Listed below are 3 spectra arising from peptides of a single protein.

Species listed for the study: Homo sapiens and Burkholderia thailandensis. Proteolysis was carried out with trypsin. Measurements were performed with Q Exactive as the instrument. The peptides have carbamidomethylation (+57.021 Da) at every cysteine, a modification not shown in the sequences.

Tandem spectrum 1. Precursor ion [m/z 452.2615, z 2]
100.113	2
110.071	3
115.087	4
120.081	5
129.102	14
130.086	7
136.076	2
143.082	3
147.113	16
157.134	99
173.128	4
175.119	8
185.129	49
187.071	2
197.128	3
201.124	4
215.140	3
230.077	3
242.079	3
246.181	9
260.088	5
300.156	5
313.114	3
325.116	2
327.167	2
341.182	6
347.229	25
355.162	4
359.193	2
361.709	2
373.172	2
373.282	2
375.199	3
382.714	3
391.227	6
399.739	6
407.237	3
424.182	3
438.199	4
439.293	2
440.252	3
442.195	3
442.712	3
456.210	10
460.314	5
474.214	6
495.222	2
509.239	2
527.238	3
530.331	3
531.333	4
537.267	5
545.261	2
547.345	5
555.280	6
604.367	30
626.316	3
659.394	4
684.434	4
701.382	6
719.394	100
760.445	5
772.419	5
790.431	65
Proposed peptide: LADGSITVK - firm, 99%
Peak labels:
100.113	2	?
110.071	3	?
115.087	4	?
120.081	5	?
129.102	14	y1-18
130.086	7	y1-17
136.076	2	?
143.082	3	?
147.113	16	y1
157.134	99	a2
173.128	4	SI-28 internal
175.119	8	?
185.129	49	b2
187.071	2	AD internal
197.128	3	IT-18 internal
201.124	4	SI internal
215.140	3	IT internal
230.077	3	?
242.079	3	DGS-18 internal
246.181	9	y2
260.088	5	DGS internal
300.156	5	b3
313.114	3	?
325.116	2	?
327.167	2	?
341.182	6	?
347.229	25	y3
355.162	4	?
359.193	2	GSIT internal
361.709	2	?
373.172	2	DGSI internal
373.282	2	?
375.199	3	?
382.714	3	?
391.227	6	?
399.739	6	?
407.237	3	?
424.182	3	?
438.199	4	?
439.293	2	?
440.252	3	?
442.195	3	?
442.712	3	?
456.210	10	?
460.314	5	y4
474.214	6	?
495.222	2	?
509.239	2	?
527.238	3	?
530.331	3	?
531.333	4	?
537.267	5	?
545.261	2	?
547.345	5	y5
555.280	6	?
604.367	30	y6
626.316	3	?
659.394	4	?
684.434	4	?
701.382	6	y7-18
719.394	100	y7
760.445	5	?
772.419	5	y8-18
790.431	65	y8

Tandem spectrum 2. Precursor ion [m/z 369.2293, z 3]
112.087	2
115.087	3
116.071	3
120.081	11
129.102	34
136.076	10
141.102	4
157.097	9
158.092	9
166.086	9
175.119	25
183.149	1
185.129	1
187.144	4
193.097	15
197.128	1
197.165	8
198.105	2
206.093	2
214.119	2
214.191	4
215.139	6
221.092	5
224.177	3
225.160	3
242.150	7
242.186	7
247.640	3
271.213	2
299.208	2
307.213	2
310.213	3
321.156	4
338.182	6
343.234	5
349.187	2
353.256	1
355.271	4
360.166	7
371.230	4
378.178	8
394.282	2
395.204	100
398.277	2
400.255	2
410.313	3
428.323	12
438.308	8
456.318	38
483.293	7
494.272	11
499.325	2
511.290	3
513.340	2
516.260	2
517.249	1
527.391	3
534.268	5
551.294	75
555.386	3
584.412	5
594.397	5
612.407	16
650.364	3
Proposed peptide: KLTLVGVGYR - firm, 99%
Peak labels:
112.087	2	imm R-17
115.087	3	?
116.071	3	?
120.081	11	?
129.102	34	VG-28 internal
136.076	10	imm Y
141.102	4	?
157.097	9	VG internal
158.092	9	y1-17
166.086	9	?
175.119	25	y1
183.149	1	?
185.129	1	?
187.144	4	LT-28 internal
193.097	15	GY-28 internal
197.128	1	LT-18 internal
197.165	8	?
198.105	2	y3^2
206.093	2	?
214.119	2	GVG internal
214.191	4	a2
215.139	6	LT internal
221.092	5	GY internal
224.177	3	b2-18
225.160	3	b2-17
242.150	7	?
242.186	7	b2
247.640	3	y4^2
271.213	2	?
299.208	2	?
307.213	2	?
310.213	3	?
321.156	4	y2-17
338.182	6	y2
343.234	5	b3
349.187	2	?
353.256	1	?
355.271	4	?
360.166	7	?
371.230	4	TLVG internal
378.178	8	y3-17
394.282	2	?
395.204	100	y3
398.277	2	?
400.255	2	?
410.313	3	?
428.323	12	a4
438.308	8	b4-18
456.318	38	b4
483.293	7	?
494.272	11	y4
499.325	2	?
511.290	3	?
513.340	2	?
516.260	2	?
517.249	1	?
527.391	3	a5
534.268	5	y5-17
551.294	75	y5
555.386	3	b5
584.412	5	a6
594.397	5	b6-18
612.407	16	b6
650.364	3	y6

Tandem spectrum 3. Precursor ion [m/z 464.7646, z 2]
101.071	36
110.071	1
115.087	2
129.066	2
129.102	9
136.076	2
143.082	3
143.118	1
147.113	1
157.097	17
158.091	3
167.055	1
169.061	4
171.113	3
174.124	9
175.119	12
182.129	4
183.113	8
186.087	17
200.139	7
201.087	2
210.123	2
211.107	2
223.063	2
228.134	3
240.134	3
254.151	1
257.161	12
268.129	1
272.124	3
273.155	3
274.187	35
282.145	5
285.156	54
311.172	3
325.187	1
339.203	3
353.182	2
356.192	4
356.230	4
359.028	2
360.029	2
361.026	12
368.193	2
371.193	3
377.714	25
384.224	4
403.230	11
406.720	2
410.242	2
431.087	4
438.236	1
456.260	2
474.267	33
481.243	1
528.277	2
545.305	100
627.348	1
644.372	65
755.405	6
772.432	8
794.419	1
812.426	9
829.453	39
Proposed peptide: VGQVAAEVR - firm, 99%
Peak labels:
101.071	36	imm Q
110.071	1	?
115.087	2	AA-28 internal
129.066	2	?
129.102	9	a2
136.076	2	?
143.082	3	AA internal
143.118	1	VA-28 internal
147.113	1	?
157.097	17	b2
158.091	3	y1-17
167.055	1	?
169.061	4	?
171.113	3	VA internal
174.124	9	?
175.119	12	y1
182.129	4	?
183.113	8	?
186.087	17	GQ internal
200.139	7	QV-28 internal
201.087	2	AE internal
210.123	2	?
211.107	2	?
223.063	2	?
228.134	3	QV internal
240.134	3	?
254.151	1	?
257.161	12	a3
268.129	1	b3-17
272.124	3	AAE internal
273.155	3	y5^2
274.187	35	y2
282.145	5	?
285.156	54	b3
311.172	3	?
325.187	1	?
339.203	3	?
353.182	2	?
356.192	4	GQVA internal
356.230	4	a4
359.028	2	?
360.029	2	?
361.026	12	?
368.193	2	?
371.193	3	VAAE internal
377.714	25	y7-18^2
384.224	4	b4
403.230	11	y3
406.720	2	y8-17^2
410.242	2	?
431.087	4	?
438.236	1	b5-17
456.260	2	y4-18
474.267	33	y4
481.243	1	?
528.277	2	y5-17
545.305	100	y5
627.348	1	y6-17
644.372	65	y6
755.405	6	y7-17
772.432	8	y7
794.419	1	?
812.426	9	y8-17
829.453	39	y8

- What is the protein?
  Large ribosomal subunit protein uL6 (rplF, Q2SU42, Burkholderia thailandensis).

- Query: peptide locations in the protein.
  LADGSITVK (18-26), KLTLVGVGYR (85-94), VGQVAAEVR (140-148).

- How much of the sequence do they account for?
  Coverage = 28/176 residues = 16%.